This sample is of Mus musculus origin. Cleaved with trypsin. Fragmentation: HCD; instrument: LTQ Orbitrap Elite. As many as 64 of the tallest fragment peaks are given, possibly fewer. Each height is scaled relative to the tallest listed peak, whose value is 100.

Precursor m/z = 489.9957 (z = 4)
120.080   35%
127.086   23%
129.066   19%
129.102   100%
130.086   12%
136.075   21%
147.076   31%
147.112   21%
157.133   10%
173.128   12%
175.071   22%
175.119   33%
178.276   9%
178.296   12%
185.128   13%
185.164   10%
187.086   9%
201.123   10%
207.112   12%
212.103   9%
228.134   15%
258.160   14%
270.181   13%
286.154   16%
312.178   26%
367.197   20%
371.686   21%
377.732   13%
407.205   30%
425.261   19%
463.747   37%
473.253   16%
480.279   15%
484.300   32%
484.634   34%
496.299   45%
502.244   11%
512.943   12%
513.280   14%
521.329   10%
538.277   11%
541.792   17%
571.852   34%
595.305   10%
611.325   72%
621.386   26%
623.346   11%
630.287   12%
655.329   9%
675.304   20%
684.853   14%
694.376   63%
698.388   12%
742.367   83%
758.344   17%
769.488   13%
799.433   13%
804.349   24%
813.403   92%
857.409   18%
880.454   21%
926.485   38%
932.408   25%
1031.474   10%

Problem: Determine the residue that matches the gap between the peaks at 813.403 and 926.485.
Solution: Spacing 113.082 -> leucine or isoleucine (L/I), residue mass 113.084.

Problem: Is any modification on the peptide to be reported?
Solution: No, none to report.

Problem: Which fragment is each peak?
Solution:
int. AG 129.066
a2 147.076
int. LA-28 157.133
b2 175.071
y1 175.119
int. LA 185.128
int. AGV 228.134
int. GVL 270.181
y2 312.178
y6^2 371.686
y7^2 407.205
y3 425.261
y8^2 463.747
y4 496.299
y9^2 513.280
y10^2 541.792
y5 611.325
b6 675.304
y6 742.367
b15-17^2 758.344
b7 804.349
y7 813.403
y8 926.485
b9 932.408
b10 1031.474

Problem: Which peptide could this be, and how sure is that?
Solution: SSSREQEAGVLAMDALHR
Probability: 99%

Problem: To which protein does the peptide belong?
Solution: B-TFIID TATA-box binding protein associated factor 1 (Btaf1, E9QAE3), residues 1476 to 1493.

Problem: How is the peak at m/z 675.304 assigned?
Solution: It is b6 at m/z 675.304: the first 6 residues (SSSREQ), charge 1+.

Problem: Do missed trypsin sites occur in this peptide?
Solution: 1 missed, following R4.